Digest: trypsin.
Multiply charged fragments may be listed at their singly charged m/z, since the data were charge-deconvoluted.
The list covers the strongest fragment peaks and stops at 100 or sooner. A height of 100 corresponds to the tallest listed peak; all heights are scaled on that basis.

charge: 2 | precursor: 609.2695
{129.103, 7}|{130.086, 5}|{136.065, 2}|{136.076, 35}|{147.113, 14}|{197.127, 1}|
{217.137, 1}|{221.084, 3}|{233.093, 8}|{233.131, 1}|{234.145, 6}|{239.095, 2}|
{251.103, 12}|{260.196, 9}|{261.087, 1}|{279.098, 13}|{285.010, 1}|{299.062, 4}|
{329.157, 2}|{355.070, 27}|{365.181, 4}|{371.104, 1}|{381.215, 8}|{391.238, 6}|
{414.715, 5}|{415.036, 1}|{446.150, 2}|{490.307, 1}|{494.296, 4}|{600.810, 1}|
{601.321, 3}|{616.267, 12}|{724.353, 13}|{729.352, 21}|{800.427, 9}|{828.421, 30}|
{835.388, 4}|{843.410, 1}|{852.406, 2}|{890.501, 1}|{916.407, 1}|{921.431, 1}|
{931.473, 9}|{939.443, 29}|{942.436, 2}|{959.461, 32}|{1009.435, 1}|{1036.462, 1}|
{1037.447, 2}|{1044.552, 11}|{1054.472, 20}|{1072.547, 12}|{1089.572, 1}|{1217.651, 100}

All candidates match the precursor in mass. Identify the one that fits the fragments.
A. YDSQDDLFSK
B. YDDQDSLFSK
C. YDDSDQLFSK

Pick A, YDSQDDLFSK.

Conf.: 0.99
Peak assignments: 136.08 (immonium Y), 939.44 (y8), 1054.47 (y9), 147.11 (y1), 724.35 (y6), 279.10 (b2), 251.10 (a2), 381.22 (y3), 129.10 (y1-H2O), 234.15 (y2), 130.09 (y1-NH3), 835.39 (y7-NH3), 494.30 (y4), 446.15 (int DSQD), 852.41 (y7), 1037.45 (y9-NH3), 1036.46 (y9-H2O), 921.43 (y8-H2O), 261.09 (b2-H2O)